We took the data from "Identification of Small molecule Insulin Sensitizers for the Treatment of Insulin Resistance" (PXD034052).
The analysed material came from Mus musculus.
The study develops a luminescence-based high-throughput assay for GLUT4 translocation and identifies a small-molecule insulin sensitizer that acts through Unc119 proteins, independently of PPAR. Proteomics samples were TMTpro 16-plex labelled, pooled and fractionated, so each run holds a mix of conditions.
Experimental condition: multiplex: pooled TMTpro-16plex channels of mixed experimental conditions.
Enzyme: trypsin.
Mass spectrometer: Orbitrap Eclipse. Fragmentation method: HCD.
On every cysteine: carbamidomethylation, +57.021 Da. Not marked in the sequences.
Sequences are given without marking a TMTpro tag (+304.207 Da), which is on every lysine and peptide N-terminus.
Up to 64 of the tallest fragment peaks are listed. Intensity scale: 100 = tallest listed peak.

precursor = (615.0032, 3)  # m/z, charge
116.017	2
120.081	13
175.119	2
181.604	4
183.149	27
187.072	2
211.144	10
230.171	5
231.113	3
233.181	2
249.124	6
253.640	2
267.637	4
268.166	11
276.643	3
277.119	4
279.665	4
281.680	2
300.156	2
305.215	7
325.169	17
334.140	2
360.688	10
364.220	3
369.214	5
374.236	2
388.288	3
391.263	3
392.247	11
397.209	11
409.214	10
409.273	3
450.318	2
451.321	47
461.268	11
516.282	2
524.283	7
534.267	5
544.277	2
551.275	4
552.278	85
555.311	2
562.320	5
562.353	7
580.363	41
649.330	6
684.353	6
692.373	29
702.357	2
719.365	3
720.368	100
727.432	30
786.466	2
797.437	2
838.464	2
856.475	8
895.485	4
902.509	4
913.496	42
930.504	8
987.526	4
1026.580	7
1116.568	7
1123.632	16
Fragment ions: immonium F (120.081), PI-CO internal (183.149), GE internal (187.072), PI internal (211.144), EF-CO internal (249.124), PIG internal (268.166), EF internal (277.119), y(2)-H2O^2 (281.680), IGE internal (300.156), intact tag (305.215), GEF internal (334.140), y(3)^2 (364.220), b(1) (392.247), PIGE internal (397.209), y(1) (451.321), a(2) (524.283), b(2)-H2O (534.267), PIGEF internal (544.277), b(2) (552.278), y(7)^2 (562.320), y(2)-H2O (562.353), y(2) (580.363), b(3) (649.330), a(4) (692.373), b(4)-H2O (702.357), b(4) (720.368), y(3) (727.432), y(4)-H2O (838.464), y(4) (856.475), y(5)-H2O (895.485), a(6) (902.509), y(5) (913.496), b(6) (930.504), b(7) (987.526), y(6) (1026.580), b(8) (1116.568), y(7) (1123.632)
Ranking:
1) SCPAPIGEFEK, 0.99
PTMs: only the fixed ones
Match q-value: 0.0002
Protein: SPARC (Sparc, P07214)
Location: 99-109
Species: Mus musculus